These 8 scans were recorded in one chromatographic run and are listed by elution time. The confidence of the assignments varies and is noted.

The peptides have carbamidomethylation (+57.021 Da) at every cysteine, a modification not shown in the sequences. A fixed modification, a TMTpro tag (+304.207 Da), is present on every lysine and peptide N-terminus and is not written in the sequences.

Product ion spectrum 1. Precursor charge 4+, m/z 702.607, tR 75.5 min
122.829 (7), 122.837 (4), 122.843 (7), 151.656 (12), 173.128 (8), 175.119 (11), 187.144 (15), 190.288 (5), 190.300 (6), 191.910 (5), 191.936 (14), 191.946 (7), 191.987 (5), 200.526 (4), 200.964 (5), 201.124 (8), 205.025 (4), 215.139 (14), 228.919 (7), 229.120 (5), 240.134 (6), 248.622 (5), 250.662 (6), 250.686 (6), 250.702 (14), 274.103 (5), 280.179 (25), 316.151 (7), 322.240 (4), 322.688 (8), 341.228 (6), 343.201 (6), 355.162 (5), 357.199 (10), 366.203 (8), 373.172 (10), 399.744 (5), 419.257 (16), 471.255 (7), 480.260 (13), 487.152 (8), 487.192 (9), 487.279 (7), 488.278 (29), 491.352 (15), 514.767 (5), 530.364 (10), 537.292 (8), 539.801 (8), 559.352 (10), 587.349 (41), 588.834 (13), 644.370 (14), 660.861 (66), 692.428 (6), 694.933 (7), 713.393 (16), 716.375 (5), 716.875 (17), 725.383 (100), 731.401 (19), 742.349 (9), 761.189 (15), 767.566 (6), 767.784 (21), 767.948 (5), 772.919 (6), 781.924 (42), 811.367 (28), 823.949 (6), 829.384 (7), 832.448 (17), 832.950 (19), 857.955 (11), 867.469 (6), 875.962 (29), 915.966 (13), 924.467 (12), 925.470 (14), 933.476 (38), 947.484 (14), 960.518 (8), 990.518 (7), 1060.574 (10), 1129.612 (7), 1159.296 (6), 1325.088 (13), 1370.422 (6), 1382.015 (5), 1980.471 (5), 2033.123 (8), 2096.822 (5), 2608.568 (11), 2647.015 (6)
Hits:
* NS(ph)VGSLDSTIEGSVISSPRPHQR | 99%
Calculated monoisotopic mass: 2806.3935 Da | Bonds covered: 12 of 22 | Residues whose order the peaks leave open: S2-G4, G12-S13, V14-R19, P20-Q22
Peaks accounted for:
173.13 int(SL-CO)
175.12 y1
187.14 int(TI-CO)
201.12 int(SL)
215.14 int(TI)
229.12 int(LD)
274.10 int(EGS)
316.15 int(SLD)
373.17 int(GSLD)
419.26 b1
488.28 b2-H3PO4
537.29 y4
587.35 b3-H3PO4
588.83 y10 2+
644.37 b4-H3PO4
660.86 y12 2+
716.38 y13-H2O 2+
716.88 y13-NH3 2+
725.38 y13 2+
731.40 b5-H3PO4
742.35 b4
772.92 y14-H2O 2+
781.92 y14 2+
811.37 b5-H2O
829.38 b5
832.45 y15 2+
832.95 y15 2+ 13C
875.96 y16 2+
933.48 y17 2+
947.48 y8-NH3
1060.57 y9-NH3

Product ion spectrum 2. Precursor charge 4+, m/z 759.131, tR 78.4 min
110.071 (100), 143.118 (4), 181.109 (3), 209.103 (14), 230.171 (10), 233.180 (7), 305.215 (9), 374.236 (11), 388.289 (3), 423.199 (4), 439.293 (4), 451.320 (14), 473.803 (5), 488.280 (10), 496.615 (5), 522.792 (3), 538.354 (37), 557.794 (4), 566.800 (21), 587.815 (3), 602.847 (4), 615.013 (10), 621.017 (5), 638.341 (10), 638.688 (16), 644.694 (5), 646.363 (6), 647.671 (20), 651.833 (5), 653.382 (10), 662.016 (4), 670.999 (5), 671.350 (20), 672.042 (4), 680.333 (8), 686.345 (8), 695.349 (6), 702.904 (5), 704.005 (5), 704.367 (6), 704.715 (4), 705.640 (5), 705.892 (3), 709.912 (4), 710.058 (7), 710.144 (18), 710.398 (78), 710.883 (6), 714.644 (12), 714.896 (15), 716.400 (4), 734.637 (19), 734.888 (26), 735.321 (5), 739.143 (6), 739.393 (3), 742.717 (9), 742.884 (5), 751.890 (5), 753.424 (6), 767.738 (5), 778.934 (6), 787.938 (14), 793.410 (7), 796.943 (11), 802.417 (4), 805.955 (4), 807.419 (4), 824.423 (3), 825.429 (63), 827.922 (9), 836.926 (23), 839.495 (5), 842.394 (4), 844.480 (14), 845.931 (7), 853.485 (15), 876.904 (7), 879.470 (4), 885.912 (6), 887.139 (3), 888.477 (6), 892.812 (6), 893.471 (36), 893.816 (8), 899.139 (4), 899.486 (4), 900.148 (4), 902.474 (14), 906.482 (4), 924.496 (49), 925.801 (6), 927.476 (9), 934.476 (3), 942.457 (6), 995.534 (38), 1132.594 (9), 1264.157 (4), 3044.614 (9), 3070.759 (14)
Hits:
* S(ph)AKS(ph)EESLTSLHAVDGDSK | 98%
Calculated monoisotopic mass: 3032.4926 Da | Bonds covered: 9 of 18 | Residues whose order the peaks leave open: S1-K3, S4-L11
Peaks accounted for:
110.07 imm. H
181.11 int(HA-CO)
209.10 int(HA)
305.22 cleaved tag
423.20 int(HAVD)
439.29 b3-H3PO4 2+
451.32 y1
488.28 b3 2+
522.79 b4-H3PO4 2+
538.35 y2
557.79 y8-H2O 2+
566.80 y8 2+
651.83 b6-H3PO4 2+
653.38 y3
671.35 int(AKS(ph))
680.33 b12 3+
695.35 b7-H3PO4 2+
704.01 b13 3+
710.40 y4
734.64 precursor-H3PO4 4+
734.89 precursor-H3PO4 4+ 13C
751.89 b8-H3PO4 2+
802.42 b9-H3PO4 2+
807.42 y5-H2O
825.43 y5
842.39 b9-H2O 2+
845.93 b10-H3PO4 2+
885.91 b10-H2O 2+
902.47 b11-H3PO4 2+
906.48 y6-H2O
924.50 y6
942.46 b11-H2O 2+
995.53 y7
1132.59 y8

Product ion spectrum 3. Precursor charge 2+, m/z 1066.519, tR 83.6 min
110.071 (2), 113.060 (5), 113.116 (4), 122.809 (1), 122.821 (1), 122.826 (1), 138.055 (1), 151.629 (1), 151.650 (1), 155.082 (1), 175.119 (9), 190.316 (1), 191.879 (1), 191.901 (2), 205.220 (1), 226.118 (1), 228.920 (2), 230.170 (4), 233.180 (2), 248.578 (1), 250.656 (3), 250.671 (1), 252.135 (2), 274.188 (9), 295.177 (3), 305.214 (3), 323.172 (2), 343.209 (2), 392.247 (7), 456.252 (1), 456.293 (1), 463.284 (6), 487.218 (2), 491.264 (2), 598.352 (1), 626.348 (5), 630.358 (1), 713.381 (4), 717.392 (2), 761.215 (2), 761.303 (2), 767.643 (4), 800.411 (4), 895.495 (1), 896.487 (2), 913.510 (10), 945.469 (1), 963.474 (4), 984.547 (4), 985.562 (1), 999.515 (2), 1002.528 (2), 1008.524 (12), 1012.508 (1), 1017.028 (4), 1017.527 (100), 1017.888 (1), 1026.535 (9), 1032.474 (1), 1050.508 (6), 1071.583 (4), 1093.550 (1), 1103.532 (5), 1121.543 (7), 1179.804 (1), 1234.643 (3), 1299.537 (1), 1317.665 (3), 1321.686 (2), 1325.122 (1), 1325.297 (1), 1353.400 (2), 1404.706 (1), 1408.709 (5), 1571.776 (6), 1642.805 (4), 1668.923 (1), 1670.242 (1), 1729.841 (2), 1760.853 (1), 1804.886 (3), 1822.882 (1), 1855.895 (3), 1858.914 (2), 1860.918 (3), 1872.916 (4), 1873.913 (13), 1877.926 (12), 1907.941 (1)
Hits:
* SAYSSYSAPVSSSLS(ph)VR | 95%
Calculated monoisotopic mass: 2131.0159 Da | Bonds covered: 12 of 16 | Residues whose order the peaks leave open: P9-V10, S12-S15
Peaks accounted for:
175.12 y1
274.19 y2
305.21 cleaved tag
343.21 y3-H3PO4
392.25 b1
456.29 y4-H3PO4
463.28 b2
598.35 a3
626.35 b3
630.36 y6-H3PO4
713.38 b4
717.39 y7-H3PO4
800.41 b5
913.51 y9-H3PO4
945.47 b6-H2O
963.47 b6
984.55 y10-H3PO4
1017.53 precursor-H3PO4 2+
1050.51 b7
1071.58 y11-H3PO4
1093.55 a8
1103.53 b8-H2O
1121.54 b8
1234.64 y12-H3PO4
1317.67 b10
1321.69 y13-H3PO4
1404.71 b11
1408.71 y14-H3PO4
1571.78 y15-H3PO4
1642.81 y16-H3PO4
1760.85 b15-H3PO4

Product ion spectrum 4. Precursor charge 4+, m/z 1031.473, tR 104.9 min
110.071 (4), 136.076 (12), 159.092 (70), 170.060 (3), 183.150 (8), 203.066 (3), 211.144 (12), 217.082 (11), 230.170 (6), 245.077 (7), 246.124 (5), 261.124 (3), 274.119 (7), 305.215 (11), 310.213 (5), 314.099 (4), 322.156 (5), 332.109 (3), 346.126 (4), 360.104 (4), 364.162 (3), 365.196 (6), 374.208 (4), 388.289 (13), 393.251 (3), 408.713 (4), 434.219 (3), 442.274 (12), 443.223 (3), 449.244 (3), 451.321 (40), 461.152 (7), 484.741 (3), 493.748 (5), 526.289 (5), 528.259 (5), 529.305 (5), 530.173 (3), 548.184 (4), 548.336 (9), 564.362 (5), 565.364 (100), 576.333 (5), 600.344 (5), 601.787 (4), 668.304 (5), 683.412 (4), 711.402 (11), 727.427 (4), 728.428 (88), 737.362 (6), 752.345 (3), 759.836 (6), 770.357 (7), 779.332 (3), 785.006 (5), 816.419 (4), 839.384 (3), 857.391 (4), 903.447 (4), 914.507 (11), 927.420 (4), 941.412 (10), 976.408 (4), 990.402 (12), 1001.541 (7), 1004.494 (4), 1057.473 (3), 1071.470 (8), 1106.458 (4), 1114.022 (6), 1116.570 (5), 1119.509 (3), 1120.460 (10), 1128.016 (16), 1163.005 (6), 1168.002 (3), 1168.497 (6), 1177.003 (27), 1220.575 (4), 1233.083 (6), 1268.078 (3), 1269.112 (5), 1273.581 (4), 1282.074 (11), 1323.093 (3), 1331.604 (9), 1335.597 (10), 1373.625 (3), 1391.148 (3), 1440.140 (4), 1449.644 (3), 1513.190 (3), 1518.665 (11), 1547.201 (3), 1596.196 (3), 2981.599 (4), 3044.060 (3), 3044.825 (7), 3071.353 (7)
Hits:
* HSAESSTSEDNS(ph)PEHPYLPLVTDEDSWYNK | 99%
Calculated monoisotopic mass: 4121.8665 Da | Bonds covered: 21 of 29 | Residues whose order the peaks leave open: S8-E9, S12-H15, P16-Y17, P19-L20, T22-E24
Peaks accounted for:
110.07 imm. H
136.08 imm. Y
159.09 imm. W
183.15 int(LP-CO)
203.07 int(DS)
211.14 int(LP)
217.08 int(ES)
245.08 int(ED)
246.12 int(SW-CO)
261.12 int(PY)
274.12 int(SW)
305.22 cleaved tag
310.21 int(PLV)
314.10 int(SED-H2O)
332.11 int(SED)
346.13 int(TDE)
360.10 int(DED)
364.16 int(PEH)
365.20 b4 2+
374.21 int(PYL)
408.71 b5 2+
442.27 b1
443.22 b6-H2O 2+
449.24 y4-NH3 2+
451.32 y1
461.15 int(TDED)
493.75 b7-H2O 2+
526.29 int(PLVTD)
529.31 b2
548.34 y2-NH3
565.36 y2
600.34 b3
601.79 b9-H2O 2+
668.30 b10 2+
683.41 int(PYLPLV)
711.40 y3-NH3
728.43 y3
737.36 int(PEHPYL)
759.84 b12-H3PO4 2+
785.01 b18 3+
816.42 b5
903.45 b6
914.51 y4
941.41 b15-H3PO4 2+
990.40 b15 2+
1001.54 y5
1004.49 b7
1071.47 b17-H3PO4 2+
1116.57 y6
1120.46 b17 2+
1128.02 b18-H3PO4 2+
1168.00 b18-H2O 2+
1168.50 b18-NH3 2+
1177.00 b18 2+
1220.58 b9
1233.08 b20-H3PO4 2+
1282.07 b20 2+
1323.09 b21-NH3 2+
1331.60 b21 2+
1335.60 b10
1373.63 b22-NH3 2+
1449.64 b11
1518.67 b12-H3PO4
1596.20 b26-H2O 2+

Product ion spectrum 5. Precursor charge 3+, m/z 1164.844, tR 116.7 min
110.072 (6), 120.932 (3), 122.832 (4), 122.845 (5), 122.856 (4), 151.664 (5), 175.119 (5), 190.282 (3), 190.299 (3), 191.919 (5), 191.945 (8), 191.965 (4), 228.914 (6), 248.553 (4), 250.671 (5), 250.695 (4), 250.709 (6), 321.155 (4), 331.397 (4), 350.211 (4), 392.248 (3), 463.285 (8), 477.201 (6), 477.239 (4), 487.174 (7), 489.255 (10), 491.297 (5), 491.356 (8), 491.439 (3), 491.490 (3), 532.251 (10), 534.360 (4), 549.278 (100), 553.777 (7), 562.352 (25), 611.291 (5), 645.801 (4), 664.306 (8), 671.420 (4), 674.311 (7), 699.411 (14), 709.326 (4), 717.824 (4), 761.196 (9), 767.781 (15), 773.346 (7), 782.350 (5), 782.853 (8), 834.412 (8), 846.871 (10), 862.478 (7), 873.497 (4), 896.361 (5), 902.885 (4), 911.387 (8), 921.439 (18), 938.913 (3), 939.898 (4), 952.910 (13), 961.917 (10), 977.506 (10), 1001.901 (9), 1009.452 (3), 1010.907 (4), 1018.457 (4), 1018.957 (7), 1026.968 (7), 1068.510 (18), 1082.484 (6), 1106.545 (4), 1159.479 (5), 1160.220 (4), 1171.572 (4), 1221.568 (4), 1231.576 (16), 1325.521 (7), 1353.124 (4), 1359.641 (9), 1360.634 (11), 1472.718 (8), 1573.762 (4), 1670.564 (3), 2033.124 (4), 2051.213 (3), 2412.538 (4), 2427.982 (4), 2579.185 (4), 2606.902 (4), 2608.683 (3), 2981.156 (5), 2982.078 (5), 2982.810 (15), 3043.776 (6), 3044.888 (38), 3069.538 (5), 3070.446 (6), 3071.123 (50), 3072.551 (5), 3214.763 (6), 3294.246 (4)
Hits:
* SAVHYDEDS(ph)GSEEETLQYFSAVDPNYR | 99%
Calculated monoisotopic mass: 3491.5003 Da | Bonds covered: 18 of 26 | Residues whose order the peaks leave open: S9-E14, A21-V22, P24-Y26
Peaks accounted for:
110.07 imm. H
175.12 y1
321.16 y2-NH3
350.21 b4 2+
392.25 b1
463.29 b2
489.26 b6 2+
532.25 y4-NH3
534.36 a3
549.28 y4
553.78 b7 2+
562.35 b3
611.29 b8 2+
645.80 b9-H3PO4 2+
664.31 y5
671.42 a4
674.31 b10-H3PO4 2+
699.41 b4
717.82 b11-H3PO4 2+
782.35 b12-H3PO4 2+
782.85 b12-H3PO4 2+ 13C
834.41 y7
846.87 b13-H3PO4 2+
862.48 b5
911.39 b14-H3PO4 2+
921.44 y8
961.92 b15-H3PO4 2+
977.51 b6
1001.90 b15-H2O 2+
1010.91 b15 2+
1018.46 b16-H3PO4 2+
1018.96 b16-H3PO4 2+ 13C
1068.51 y9
1082.48 b17-H3PO4 2+
1106.55 b7
1221.57 b8
1231.58 y10
1359.64 y11
1360.63 y11 13C
1472.72 y12
1573.76 y13

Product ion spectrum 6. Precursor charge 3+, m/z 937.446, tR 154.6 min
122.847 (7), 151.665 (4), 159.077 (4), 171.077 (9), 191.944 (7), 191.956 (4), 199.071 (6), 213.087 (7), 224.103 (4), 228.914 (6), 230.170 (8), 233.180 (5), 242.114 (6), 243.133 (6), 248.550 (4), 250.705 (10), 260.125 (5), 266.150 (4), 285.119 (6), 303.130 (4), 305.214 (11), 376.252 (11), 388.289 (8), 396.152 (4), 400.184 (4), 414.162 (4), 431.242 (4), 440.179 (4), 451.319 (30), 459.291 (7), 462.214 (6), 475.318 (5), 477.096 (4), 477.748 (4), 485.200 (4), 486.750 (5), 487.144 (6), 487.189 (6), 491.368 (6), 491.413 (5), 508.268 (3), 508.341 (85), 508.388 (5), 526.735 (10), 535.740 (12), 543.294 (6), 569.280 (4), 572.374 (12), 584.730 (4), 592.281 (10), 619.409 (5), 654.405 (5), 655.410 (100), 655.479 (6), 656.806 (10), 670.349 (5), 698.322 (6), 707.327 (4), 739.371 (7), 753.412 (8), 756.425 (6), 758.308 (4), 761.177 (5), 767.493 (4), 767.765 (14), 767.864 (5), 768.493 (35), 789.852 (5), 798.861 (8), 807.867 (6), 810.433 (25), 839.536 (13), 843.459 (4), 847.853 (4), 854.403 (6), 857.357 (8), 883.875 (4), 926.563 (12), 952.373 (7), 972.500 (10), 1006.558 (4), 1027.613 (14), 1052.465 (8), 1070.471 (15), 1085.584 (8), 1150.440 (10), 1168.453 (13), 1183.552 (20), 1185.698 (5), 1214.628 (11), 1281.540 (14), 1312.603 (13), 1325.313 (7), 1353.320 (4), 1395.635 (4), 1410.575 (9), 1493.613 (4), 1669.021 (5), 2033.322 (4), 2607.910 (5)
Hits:
* AT(ph)LS(ph)DSEIETNSATSAIFGK | 99%
Calculated monoisotopic mass: 2809.3321 Da | Bonds covered: 13 of 19 | Residues whose order the peaks leave open: T2-L3, S4-D5, S6-E7, T10-A13
Peaks accounted for:
159.08 int(SA)
242.11 int(SAT-H2O)
243.13 int(EI)
260.13 int(SAT)
285.12 int(TNS-H2O)
303.13 int(TNS)
305.21 cleaved tag
376.25 b1
451.32 y1
459.29 b2-H3PO4
508.34 y2
572.37 b3-H3PO4
655.41 y3
670.35 b3
739.37 b4-H3PO4
768.49 y4
839.54 y5
854.40 b5-H3PO4
926.56 y6
952.37 b5
1027.61 y7
1070.47 b7-H3PO4
1150.44 b7-H2O
1168.45 b7
1183.55 b8-H3PO4
1281.54 b8
1312.60 b9-H3PO4
1410.58 b9
1493.61 b10-H2O

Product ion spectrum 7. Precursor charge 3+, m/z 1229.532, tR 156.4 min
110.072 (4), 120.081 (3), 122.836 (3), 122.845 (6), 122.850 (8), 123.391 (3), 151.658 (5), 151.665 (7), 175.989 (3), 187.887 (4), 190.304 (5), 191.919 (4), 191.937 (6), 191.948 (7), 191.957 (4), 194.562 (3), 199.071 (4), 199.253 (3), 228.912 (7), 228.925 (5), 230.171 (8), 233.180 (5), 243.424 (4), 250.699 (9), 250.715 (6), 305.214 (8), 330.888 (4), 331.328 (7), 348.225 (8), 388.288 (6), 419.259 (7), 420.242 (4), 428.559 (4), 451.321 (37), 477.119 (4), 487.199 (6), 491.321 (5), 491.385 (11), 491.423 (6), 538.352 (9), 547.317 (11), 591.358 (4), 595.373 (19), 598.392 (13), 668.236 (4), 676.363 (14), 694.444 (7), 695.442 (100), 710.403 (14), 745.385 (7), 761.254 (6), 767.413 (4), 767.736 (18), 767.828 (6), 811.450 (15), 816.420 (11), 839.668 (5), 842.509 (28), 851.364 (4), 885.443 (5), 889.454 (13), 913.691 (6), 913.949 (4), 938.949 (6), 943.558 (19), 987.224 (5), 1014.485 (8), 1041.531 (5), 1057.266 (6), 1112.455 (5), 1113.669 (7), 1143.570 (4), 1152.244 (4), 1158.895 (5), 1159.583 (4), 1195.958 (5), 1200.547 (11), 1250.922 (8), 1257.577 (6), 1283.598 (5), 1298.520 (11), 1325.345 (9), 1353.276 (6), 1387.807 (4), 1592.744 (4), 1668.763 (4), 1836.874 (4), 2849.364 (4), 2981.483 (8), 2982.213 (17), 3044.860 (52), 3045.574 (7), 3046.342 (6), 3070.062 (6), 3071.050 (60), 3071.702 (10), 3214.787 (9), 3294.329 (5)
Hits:
* NGAES(ph)AS(ph)EGEGGDGNSGSADSSADGLTFPFK | 70%
Peaks accounted for:
120.08 imm. F
305.21 cleaved tag
348.23 y3 2+
419.26 b1
451.32 y1
547.32 b3
598.39 y2
676.36 b4
695.44 y3
745.39 b5-H3PO4
816.42 b6-H3PO4
842.51 y4
943.56 y5
1112.46 b8-H3PO4
1113.67 y7
1298.52 b10-H3PO4

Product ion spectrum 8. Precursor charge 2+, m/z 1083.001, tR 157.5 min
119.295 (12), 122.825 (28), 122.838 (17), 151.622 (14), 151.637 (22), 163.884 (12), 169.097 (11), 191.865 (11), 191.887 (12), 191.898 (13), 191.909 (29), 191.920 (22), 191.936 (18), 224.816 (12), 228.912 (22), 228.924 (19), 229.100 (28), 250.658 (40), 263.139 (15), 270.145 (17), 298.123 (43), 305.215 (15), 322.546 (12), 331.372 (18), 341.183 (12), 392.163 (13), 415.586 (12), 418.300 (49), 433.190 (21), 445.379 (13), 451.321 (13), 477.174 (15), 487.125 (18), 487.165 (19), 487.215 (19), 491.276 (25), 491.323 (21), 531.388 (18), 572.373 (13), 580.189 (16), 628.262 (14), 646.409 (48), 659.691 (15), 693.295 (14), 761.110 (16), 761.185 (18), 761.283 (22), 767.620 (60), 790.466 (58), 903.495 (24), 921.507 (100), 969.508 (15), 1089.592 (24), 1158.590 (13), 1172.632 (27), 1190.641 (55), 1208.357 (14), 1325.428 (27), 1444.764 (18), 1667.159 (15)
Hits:
* ILDQM(ox)PATPSS(ph)PMYVD | 85%
Calculated monoisotopic mass: 2163.9794 Da | Bonds covered: 6 of 15 | Residues whose order the peaks leave open: Q4-M5, P6-A7, P9-D16
Peaks accounted for:
270.15 int(PAT)
305.22 cleaved tag
392.16 int(PMY)
418.30 b1
531.39 b2
646.41 b3
693.30 y6-H3PO4
903.50 b5-H2O
921.51 b5
1089.59 b7
1172.63 b8-H2O
1190.64 b8

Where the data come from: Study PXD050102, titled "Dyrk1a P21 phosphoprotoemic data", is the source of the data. The origin of the sample is Mus musculus. The study characterises knock-in mice carrying a human autism-linked Dyrk1a frameshift mutation (I48K) and tests whether early chronic lithium treatment rescues their phenotypes. Whole-brain phospho-proteomes were compared between wild-type and mutant mice, vehicle- or lithium-treated, at postnatal day 21. Only two fraction runs are deposited, so each run likely holds several conditions. Whole brains snap-frozen, trypsin-digested, fractionated by solid-phase extraction; phosphopeptides enriched by site-specific antibody immunoaffinity (protein A beads); LC-MS/MS on Orbitrap Fusion. Conditions of this sample: material: whole brain; time: postnatal day 21; extract: phosphopeptide immunoaffinity enrichment. The protease here was trypsin. Instrument: Orbitrap Fusion; fragmentation: HCD.